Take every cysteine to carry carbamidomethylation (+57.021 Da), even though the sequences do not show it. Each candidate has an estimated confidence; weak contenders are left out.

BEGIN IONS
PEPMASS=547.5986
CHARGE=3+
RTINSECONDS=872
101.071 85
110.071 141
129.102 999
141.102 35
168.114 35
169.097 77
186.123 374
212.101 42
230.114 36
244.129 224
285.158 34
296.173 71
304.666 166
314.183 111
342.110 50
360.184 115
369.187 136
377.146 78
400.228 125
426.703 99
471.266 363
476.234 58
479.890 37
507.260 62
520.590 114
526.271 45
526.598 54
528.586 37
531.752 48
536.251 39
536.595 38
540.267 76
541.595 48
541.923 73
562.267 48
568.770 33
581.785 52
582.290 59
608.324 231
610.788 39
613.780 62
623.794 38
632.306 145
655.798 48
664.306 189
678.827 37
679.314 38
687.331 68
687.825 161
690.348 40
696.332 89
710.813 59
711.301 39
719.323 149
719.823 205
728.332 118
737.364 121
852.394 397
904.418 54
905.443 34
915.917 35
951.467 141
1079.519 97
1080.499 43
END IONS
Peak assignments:
ion	m/z
y2	244.129
y3	400.228
y4	471.266
y5	608.324
y5++	304.666
y6	737.364
y6++	369.187
y7	852.394
y7++	426.703
y8	951.467
y8++	476.234
y9	1079.519
y9++	540.267
y10++	613.780
y11++	664.306
y12++	728.332
y13+++	528.586
b2	186.123
b3	314.183
b5	562.267
b8	904.418
y6-H2O++	360.184
y9-NH3++	531.752
y10-CH4SO++	581.785
y11-CH4SO++	632.306
y11-NH3++	655.798
y12-CH4SO++	696.332
y12-H2O++	719.323
y12-NH3++	719.823
b2-H2O	168.114
b2-NH3	169.097
b3-H2O	296.173
precursor-H2O+++	541.595
precursor-NH3+++	541.923
QT-H2O internal	212.101
QT internal	230.114
QTM(+15.99) internal	377.146
Q immonium	101.071
H immonium	110.071
y10-CH4SO++ 13C	582.290
Best candidate: GKQTM(+15.99)QVDEHARPQ
Confidence: very high, 99%
PTMs: oxidation on M5; Formula: C66H109N23O24S; Calculated mass: 1639.7737 Da; Explained intensity: 69%; Bond coverage: 12 of 13; Protein: 3-ketoacyl-CoA thiolase, mitochondrial (ACAA2, P42765); Residues: 213-226; Precursor neutral mass: 1639.774 Da; Order taken from the database: P13-Q14

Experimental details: Species: Homo sapiens. Spectra were acquired by HCD fragmentation.